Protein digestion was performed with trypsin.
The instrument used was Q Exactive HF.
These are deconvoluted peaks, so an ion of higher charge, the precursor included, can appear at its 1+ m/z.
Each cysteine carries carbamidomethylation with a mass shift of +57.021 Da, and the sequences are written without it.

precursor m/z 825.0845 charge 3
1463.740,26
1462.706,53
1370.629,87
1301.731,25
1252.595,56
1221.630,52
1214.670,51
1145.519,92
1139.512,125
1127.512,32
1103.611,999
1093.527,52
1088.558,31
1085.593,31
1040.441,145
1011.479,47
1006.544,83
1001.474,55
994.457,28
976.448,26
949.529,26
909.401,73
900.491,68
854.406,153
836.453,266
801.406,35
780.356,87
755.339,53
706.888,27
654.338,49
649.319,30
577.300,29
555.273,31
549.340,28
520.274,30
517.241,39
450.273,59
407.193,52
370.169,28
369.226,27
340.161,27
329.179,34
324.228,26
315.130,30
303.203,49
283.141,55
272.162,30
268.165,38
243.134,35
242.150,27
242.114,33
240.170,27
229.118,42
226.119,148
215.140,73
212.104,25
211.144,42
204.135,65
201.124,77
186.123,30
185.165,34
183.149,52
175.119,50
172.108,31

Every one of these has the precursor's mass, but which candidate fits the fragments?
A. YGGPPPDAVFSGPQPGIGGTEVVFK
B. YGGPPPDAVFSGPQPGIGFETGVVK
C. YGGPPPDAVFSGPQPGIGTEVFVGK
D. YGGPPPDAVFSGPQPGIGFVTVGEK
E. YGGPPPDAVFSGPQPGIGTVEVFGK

YGGPPPDAVFSGPQPGIGTEVFVGK (C).

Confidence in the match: 99%
Peaks accounted for: 204.14 = y2 | 303.20 = y3 | 450.27 = y4 | 549.34 = y5 | 836.45 = y8 | 949.53 = y9 | 1006.54 = y10 | 1103.61 = y11 | 755.34 = b8 | 854.41 = b9 | 1001.47 = b10 | 1145.52 = b12 | 1370.63 = b14 | 186.12 = y2-H2O | 1085.59 = y11-H2O | 1127.51 = b12-H2O | 201.12 = int(EV-CO) | 212.10 = int(GGP) | 226.12 = int(PQ) | 229.12 = int(EV) | 242.11 = int(SGP) | 268.17 = int(PGI) | 272.16 = int(IGT) | 283.14 = int(GPQ) | 370.17 = int(SGPQ) | 407.19 = int(PPPD) | 577.30 = int(PPPDAV)